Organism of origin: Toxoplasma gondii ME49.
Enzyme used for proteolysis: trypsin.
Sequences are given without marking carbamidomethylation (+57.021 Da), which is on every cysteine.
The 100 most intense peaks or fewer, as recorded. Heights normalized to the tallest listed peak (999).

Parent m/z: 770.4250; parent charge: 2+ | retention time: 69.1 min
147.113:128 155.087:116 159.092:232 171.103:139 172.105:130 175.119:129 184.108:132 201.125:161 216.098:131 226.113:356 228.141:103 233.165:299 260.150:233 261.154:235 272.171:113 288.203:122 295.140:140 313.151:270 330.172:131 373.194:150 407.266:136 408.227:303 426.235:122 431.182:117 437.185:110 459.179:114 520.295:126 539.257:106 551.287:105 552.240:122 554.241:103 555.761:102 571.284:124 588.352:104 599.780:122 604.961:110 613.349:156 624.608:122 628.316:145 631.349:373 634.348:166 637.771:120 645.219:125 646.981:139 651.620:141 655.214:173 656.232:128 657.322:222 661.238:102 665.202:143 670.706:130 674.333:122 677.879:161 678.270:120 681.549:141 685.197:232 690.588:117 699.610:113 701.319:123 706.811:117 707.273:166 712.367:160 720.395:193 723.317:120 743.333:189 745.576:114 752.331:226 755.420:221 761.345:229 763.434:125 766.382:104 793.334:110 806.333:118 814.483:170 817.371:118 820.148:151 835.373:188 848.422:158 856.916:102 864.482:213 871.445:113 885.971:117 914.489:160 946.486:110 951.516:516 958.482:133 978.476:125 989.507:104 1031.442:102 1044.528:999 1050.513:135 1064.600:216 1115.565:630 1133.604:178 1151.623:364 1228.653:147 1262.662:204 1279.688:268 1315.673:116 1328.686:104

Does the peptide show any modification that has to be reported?
No reportable modification.

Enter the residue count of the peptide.
Number of residues: 13.

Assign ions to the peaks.
y1 +K 147.113
y3 +FL 407.266
y6 +NEL 763.434
y7 +T 864.482
y8 +S 951.516
y9 +L 1064.600
y10 +S 1151.623
y11 +Q 1279.688
y11-H2O 2+ 631.349
b10-H2O 1115.565
a2 233.165

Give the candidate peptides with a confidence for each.
FLQSLSTNELFLK
Confidence: confident, 99%

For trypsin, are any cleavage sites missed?
No site was missed.

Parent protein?
diphosphoinositol-pentakisphosphate 1-kinase (TGME49_304650, A0A125YXC7), residues 1644 to 1656.

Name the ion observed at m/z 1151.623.
Assignment for m/z 1151.623: y10, i.e. the last 10 residues (SLSTNELFLK), charge 1+.

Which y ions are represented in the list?
y1, y3, y6, y7, y8, y9, y10 and y11.